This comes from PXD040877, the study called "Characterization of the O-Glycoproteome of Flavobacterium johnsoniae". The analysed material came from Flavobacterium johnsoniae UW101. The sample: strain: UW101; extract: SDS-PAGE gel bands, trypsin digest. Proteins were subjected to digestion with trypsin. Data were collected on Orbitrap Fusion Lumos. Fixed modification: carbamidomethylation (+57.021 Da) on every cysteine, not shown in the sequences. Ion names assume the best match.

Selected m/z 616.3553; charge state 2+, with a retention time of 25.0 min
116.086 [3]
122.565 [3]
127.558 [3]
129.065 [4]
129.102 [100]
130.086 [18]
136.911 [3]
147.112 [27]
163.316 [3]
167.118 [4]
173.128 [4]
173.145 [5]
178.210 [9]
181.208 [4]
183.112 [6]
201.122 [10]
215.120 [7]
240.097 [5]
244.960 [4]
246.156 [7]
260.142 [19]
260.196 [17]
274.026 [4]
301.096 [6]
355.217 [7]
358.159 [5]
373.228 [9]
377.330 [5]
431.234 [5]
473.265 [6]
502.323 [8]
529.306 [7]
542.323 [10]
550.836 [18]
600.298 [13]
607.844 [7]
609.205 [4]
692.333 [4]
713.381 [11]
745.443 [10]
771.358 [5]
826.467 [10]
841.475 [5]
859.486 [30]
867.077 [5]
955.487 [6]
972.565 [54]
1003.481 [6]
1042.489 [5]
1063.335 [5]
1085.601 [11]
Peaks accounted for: 147.11 y1 | 260.20 y2 | 502.32 y4 | 745.44 y6 | 859.49 y7 | 972.57 y8 | 550.84 y9²⁺ | 260.14 b2 | 373.23 b3 | 1085.60 b9 | 129.10 y1-H2O | 130.09 y1-NH3 | 841.48 y7-H2O | 542.32 y9-NH3²⁺ | 355.22 b3-H2O | 955.49 b8-NH3 | 607.84 prec-NH3²⁺ | 358.16 internal-DEI
Interpretation: MKLNKDEIIK (prob. 99%)
Modifications: none
Theoretical neutral mass: 1230.7006 Da
Precursor error: -3.7 ppm
Cleavages seen: 7 of 9
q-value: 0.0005